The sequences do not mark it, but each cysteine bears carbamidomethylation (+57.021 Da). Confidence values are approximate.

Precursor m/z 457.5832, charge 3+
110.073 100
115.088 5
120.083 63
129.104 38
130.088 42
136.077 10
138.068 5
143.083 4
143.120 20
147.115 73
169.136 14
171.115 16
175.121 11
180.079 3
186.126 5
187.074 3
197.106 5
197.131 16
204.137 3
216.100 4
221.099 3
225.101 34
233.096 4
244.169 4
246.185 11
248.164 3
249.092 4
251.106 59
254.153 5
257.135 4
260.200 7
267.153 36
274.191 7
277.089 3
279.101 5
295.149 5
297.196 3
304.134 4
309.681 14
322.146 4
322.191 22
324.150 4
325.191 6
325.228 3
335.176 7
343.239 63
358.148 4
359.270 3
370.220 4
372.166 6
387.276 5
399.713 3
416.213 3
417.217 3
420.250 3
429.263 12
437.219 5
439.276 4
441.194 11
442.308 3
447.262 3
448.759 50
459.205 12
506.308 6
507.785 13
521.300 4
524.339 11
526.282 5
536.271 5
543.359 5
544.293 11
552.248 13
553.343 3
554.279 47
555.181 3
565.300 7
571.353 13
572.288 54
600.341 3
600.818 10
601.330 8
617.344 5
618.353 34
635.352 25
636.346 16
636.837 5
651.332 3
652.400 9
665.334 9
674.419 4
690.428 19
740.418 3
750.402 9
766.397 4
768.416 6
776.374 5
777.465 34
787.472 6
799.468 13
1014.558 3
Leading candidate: VAADSQFQHIVR
Posterior probability: 99%
Modified residues: none
Molecular formula: C60H95N19O18
Monoisotopic mass: 1369.7102 Da
Mass error: +12.8 ppm
Intensity explained: 22%
Bonds covered: 9 of 11
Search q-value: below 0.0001
Protein: Cd(2+)-exporting ATPase (cadA, A0A7Z8CZW0)
Position in protein: 197-208
Species: Carnobacterium divergens
Neutral mass: 1369.728 Da
Assignments:
Imm-H	110.073
Imm-F	120.083
a2	143.120
b2	171.115
y1	175.121
y2	274.191
y3	387.276
y8^2	507.785
y4	524.339
int FQHI	526.282
y9^2	565.300
y10^2	600.818
y5	652.400
y6	799.468
y8	1014.558

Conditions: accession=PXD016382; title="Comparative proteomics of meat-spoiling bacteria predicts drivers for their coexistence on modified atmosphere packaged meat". Recorded for this sample: material: bacterial cells; medium: meat simulation medium; time: exponential growth phase. Enzymatic digestion was performed using trypsin. Which instrument and fragmentation? Q Exactive HF-X and HCD.